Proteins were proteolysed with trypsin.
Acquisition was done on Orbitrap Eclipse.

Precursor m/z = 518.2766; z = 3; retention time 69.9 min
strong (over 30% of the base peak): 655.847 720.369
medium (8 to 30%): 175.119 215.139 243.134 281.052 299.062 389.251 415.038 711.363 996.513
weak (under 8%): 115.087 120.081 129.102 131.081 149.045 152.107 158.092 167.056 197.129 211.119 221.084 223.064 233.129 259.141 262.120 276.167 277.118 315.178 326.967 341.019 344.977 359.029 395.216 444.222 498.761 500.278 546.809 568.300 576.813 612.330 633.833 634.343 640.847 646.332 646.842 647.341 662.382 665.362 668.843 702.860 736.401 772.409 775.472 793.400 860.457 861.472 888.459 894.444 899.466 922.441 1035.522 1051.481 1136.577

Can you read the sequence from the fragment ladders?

Precursor m/z 518.2766 at 3+ works out to 1551.808 Da neutral mass.

Reading the y ions from the C-terminus, with water plus a proton (19.018) as the start:
y1 175.119: +156.101 = R
y2 276.167: +101.048 = T
y3 389.251: +113.084 = L/I
y5 665.362: +276.111 = a gap that may be E + F (this step gives no order)
y6 736.401: +71.039 = A
y7 899.466: +163.065 = Y
y8 996.513: +97.047 = P
Interval from the last y ion to the full peptide (MH+): 556.30 = a gap (residues unknown)

Beginning at a proton (1.007), read the b ions from the N-terminus:
b2 243.134: +242.127 = a gap that may be E + L/I, or K + N (this step gives no order)
b(n) 888.459: +645.325 = a gap (residues unknown)
b(n) 1035.522: +147.063 = F

Given the precursor mass, the b ion at 243.134 and the y ion at 996.513 break bonds that are 314.18 apart: a gap that may be K + W (this step gives no order)
Given the precursor mass, the b ion at 1035.522 and the y ion at 389.251 break bonds that are 129.05 apart: E

These steps get as far as [242.127 Da][314.18 Da]PYAFELTR, leaving the gaps open. Mass does not tell L from I, so L stands for either.

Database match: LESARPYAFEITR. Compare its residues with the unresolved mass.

242.127 Da is LE, whose residues add up to 242.127.
314.18 Da is SAR, whose residues add up to 314.170.
Whole peptide: calculated 1551.805 Da, measured 1551.808.

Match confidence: near certain, 99%
Fragment matches:
y1: 175.119
y2: 276.167
y3: 389.251
y5: 665.362
y6: 736.401
y7: 899.466
y8: 996.513
y8++: 498.761
y9++: 576.813
y10++: 612.330
y11++: 655.847
y12++: 720.369
b2: 243.134
b8: 888.459
b9: 1035.522
y1-NH3: 158.092
y2-NH3: 259.141
y4-H2O: 500.278
y9-NH3++: 568.300
y11-H2O++: 646.842
y12-H2O++: 711.363
a2: 215.139
internal-FE: 277.118
internal-SAR: 315.178
internal-ESAR: 444.222
F immonium: 120.081